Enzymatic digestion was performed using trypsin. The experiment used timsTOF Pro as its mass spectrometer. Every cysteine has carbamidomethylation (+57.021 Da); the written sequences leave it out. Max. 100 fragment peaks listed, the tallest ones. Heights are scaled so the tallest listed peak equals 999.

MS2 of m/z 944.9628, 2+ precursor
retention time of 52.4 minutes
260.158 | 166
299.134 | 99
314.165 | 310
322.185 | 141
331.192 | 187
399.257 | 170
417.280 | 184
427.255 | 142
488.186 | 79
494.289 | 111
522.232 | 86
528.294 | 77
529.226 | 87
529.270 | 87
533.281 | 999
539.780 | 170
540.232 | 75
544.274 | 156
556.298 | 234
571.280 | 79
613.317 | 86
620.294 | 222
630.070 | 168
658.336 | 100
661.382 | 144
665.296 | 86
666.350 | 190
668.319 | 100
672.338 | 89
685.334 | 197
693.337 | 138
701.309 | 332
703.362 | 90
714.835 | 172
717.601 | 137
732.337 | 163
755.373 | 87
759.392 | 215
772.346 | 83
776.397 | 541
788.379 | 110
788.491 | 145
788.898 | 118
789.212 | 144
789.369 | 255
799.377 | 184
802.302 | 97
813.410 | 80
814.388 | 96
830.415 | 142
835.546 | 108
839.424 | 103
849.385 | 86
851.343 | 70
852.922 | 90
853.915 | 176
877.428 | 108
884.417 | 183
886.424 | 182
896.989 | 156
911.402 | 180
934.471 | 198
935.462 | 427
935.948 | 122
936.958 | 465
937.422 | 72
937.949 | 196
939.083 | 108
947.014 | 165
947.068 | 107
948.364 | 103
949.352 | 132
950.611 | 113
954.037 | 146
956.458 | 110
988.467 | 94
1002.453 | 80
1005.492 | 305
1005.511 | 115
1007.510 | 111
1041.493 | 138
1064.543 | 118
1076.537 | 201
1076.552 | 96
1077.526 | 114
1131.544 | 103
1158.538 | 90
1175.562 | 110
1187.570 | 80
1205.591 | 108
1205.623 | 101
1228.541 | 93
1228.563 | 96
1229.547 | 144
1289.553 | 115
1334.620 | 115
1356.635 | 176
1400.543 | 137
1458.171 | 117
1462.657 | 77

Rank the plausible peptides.
LAELEEQAASADKPNFR - confident, 99%

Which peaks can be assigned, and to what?
314.165 [b3], 322.185 [y2], 399.257 [a4], 427.255 [b4], 533.281 [y4], 556.298 [b5], 658.336 [y12-H2O(2+)], 661.382 [y5], 685.334 [b6], 759.392 [y6-NH3], 776.397 [y6], 788.379 [y14(2+)], 813.410 [b7], 830.415 [y7-NH3], 852.922 [y15(2+)], 934.471 [y8], 988.467 [y9-NH3], 1005.511 [y9], 1076.552 [y10], 1187.570 [y11-NH3], 1228.563 [b12]

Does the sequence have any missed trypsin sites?
There are none.

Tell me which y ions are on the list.
y2, y4, y5, y6, y8, y9, y10, y14 and y15.